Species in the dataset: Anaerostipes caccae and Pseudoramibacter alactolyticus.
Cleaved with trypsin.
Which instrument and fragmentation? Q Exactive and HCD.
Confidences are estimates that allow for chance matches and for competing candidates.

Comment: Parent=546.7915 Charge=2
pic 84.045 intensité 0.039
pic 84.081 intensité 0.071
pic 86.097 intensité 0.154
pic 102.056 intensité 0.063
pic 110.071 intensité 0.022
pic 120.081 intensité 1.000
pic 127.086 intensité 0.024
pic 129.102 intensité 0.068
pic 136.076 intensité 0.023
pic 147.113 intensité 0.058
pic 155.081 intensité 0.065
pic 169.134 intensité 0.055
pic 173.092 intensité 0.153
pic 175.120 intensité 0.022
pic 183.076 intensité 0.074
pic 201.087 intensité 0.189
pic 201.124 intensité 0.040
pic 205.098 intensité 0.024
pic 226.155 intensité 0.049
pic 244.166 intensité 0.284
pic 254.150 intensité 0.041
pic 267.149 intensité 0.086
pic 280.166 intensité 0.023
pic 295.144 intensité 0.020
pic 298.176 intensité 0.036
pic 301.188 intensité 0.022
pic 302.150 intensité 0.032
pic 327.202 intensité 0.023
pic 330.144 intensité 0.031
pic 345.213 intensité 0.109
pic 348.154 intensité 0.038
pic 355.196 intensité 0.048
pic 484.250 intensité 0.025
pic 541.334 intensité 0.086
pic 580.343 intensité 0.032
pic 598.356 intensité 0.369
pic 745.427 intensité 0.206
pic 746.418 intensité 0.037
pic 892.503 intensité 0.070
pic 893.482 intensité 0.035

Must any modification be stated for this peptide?
No.

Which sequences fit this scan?
EAFFGPVTPK - 0.99

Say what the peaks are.
| m/z | ion |
|---|---|
| 84.045 | immonium E-H2O |
| 84.081 | immonium K-NH3 |
| 102.056 | a1 |
| 120.081 | immonium F |
| 127.086 | int(GP-CO) |
| 129.102 | y1-H2O |
| 147.113 | y1 |
| 155.081 | int(GP) |
| 173.092 | a2 |
| 183.076 | b2-H2O |
| 201.087 | b2 |
| 201.124 | int(VT) |
| 205.098 | int(FG) |
| 226.155 | y2-H2O |
| 244.166 | y2 |
| 254.150 | int(GPV) |
| 267.149 | int(FF-CO) |
| 280.166 | int(PVT-H2O) |
| 295.144 | int(FF) |
| 298.176 | int(PVT) |
| 302.150 | int(FGP) |
| 327.202 | y3-H2O |
| 330.144 | b3-H2O |
| 345.213 | y3 |
| 348.154 | b3 |
| 355.196 | int(GPVT) |
| 541.334 | y5 |
| 580.343 | y6-H2O |
| 598.356 | y6 |
| 745.427 | y7 |
| 892.503 | y8 |

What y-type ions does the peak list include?
y1, y2, y3, y5, y6, y7 and y8.